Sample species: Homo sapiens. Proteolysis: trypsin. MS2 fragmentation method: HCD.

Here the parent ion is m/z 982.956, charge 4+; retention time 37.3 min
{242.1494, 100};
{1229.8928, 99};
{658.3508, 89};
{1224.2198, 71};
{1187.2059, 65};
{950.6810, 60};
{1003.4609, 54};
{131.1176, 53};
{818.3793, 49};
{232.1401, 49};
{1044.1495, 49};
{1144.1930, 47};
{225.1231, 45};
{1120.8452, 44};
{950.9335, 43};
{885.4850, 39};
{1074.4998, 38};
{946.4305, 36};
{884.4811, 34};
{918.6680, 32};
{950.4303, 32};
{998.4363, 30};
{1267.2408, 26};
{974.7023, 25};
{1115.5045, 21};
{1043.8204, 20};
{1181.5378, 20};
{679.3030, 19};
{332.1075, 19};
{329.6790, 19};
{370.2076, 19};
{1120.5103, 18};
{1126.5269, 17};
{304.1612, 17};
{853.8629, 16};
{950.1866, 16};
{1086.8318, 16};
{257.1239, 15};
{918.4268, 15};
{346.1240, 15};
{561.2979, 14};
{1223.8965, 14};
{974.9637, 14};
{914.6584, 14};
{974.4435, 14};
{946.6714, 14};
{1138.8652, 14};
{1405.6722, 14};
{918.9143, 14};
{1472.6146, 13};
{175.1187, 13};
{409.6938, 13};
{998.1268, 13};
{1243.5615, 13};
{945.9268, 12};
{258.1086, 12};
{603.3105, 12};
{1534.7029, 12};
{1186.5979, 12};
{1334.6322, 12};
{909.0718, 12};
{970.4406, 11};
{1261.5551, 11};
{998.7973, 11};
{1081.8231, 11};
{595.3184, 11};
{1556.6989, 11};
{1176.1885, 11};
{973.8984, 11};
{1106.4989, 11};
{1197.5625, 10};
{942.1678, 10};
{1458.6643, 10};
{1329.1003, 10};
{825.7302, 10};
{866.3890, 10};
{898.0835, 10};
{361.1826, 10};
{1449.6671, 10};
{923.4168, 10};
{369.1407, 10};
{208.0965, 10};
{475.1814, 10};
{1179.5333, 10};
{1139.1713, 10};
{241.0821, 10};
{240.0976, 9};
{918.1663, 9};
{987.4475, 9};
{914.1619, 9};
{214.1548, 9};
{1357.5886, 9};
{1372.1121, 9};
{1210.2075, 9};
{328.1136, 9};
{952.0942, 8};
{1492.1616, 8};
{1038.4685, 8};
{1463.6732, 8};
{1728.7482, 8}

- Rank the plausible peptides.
  LQQEATEHATESEERFRGLEEGQAQAGQC(cam)PSLEGR - 0.99

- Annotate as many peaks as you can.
  175.1187: y1
214.1548: a2
225.1231: b2-NH3
232.1401: y2
240.0976: int. QE-H2O
242.1494: b2
257.1239: int. QQ
258.1086: int. QE
328.1136: int. ESE-H2O
329.6790: y6 2+
346.1240: int. ESE
361.1826: y3
370.2076: b3
409.6938: y7 2+
561.2979: y5
658.3508: y6
818.3793: y7
825.7302: y22 3+
946.4305: y8
974.4435: y26 3+
998.1268: y27 3+
1003.4609: y9
1043.8204: y28 3+
1044.1495: y28 3+ 13C
1074.4998: y10
1086.8318: y29 3+
1120.5103: y30 3+
1120.8452: y30 3+ 13C
1144.1930: y31 3+
1187.2059: y32 3+
1229.8928: y33 3+
1458.6643: y14
1463.6732: b26 2+
1556.6989: y28-NH3 2+